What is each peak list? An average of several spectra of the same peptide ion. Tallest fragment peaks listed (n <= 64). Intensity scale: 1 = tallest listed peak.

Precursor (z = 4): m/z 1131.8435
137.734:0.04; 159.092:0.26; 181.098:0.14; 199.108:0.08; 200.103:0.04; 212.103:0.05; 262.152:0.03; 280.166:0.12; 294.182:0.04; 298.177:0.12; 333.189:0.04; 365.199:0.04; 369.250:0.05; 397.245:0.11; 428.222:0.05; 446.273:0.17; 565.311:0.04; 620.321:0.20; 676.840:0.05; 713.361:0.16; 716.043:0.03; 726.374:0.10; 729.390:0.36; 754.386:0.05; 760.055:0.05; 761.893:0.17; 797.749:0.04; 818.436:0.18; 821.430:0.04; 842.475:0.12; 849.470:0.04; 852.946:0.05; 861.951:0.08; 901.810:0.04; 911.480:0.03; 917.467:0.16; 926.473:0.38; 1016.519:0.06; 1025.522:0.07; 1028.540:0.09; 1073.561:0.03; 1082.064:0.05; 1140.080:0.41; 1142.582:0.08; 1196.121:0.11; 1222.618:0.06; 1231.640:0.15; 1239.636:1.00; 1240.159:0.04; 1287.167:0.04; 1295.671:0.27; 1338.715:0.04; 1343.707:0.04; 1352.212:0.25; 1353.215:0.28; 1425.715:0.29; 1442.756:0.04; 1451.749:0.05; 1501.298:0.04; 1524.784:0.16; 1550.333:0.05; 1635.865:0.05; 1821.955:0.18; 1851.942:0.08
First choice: VTGGLHQRPEYNVALSEPTLDLAQLPTVVWPNGELPADLASR [0.99]
PTMs: none
Formula: C202H319N55O63
Calculated monoisotopic mass: 4523.3449 Da
Cleavages seen: 25 of 41
Peak labels:
1239.636 y(12)
926.473 b(17)++
729.390 y(7)
1425.715 y(13)
1295.671 b(24)++
159.092 imm. W
1352.212 b(25)++
620.321 y(12)++
818.436 b(15)++
1821.955 y(17)
761.893 b(14)++
446.273 y(4)
713.361 y(13)++
1524.784 y(14)
917.467 b(17)-H2O++
1231.640 b(23)++
181.098 PT-H2O internal
298.177 PTV internal
842.475 y(8)
280.166 PTV-H2O internal
397.245 PTVV internal
1196.121 b(22)++
726.374 b(13)++
1028.540 y(10)
1142.582 y(11)
1851.942 b(17)
861.951 b(16)++
199.108 PT internal
1025.522 b(19)++
1222.618 y(12)-NH3
1016.519 b(19)-H2O++
428.222 DLAQ internal
212.103 PN internal
676.840 b(12)++
760.055 b(21)+++
1082.064 b(20)++
1451.749 b(13)
852.946 b(16)-H2O++
1550.333 b(29)++
1635.865 b(15)
754.386 y(14)-NH3++
1343.707 b(25)-NH3++
849.470 b(8)
901.810 b(25)+++
797.749 b(22)+++
565.311 b(6)
333.189 y(3)
821.430 b(23)+++
1287.167 b(24)-NH3++
365.199 y(7)++
200.103 AQ internal
1442.756 b(27)-NH3++
911.480 y(17)++
1073.561 b(20)-NH3++
262.152 y(2)

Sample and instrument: The sample was taken from Escherichia coli. Fragmentation used: HCD.